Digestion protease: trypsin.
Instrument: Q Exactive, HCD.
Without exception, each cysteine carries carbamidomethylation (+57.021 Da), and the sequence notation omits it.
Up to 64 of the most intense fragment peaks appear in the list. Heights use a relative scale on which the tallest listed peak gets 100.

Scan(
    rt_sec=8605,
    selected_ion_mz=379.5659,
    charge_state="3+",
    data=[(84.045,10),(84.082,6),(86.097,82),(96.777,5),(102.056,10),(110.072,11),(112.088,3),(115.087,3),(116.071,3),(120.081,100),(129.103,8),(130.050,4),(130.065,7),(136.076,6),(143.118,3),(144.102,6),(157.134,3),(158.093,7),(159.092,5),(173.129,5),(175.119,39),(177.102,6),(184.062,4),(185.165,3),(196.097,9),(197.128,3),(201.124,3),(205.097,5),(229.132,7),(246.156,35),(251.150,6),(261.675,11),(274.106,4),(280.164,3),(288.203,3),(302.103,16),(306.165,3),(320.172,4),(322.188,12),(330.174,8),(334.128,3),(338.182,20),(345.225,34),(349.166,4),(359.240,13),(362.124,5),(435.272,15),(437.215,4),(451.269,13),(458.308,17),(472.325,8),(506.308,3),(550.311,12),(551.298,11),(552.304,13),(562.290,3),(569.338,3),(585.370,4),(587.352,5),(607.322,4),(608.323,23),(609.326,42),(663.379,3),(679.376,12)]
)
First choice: SIHLVELVAR, 0.99
PTMs: none
Formula: C51H89N15O14
Calculated mass: 1135.6713 Da
Intensity explained: 43%
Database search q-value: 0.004
Stretches of unproven order: S1-I2
Annotated peaks: [(175.119, "y1+"), (246.156, "y2+"), (345.225, "y3+"), (458.308, "y4+"), (587.352, "y5+"), (201.124, "b2+"), (338.182, "b3+"), (451.269, "b4+"), (679.376, "b6+"), (158.093, "y1-NH3+"), (229.132, "y2-NH3+"), (569.338, "y5-H2O+"), (320.172, "b3-H2O+"), (173.129, "a2+"), (84.045, "imm(E-H2O)"), (86.097, "imm(L/I)"), (102.056, "imm(E)"), (110.072, "imm(H)"), (112.088, "imm(R-NH3)")]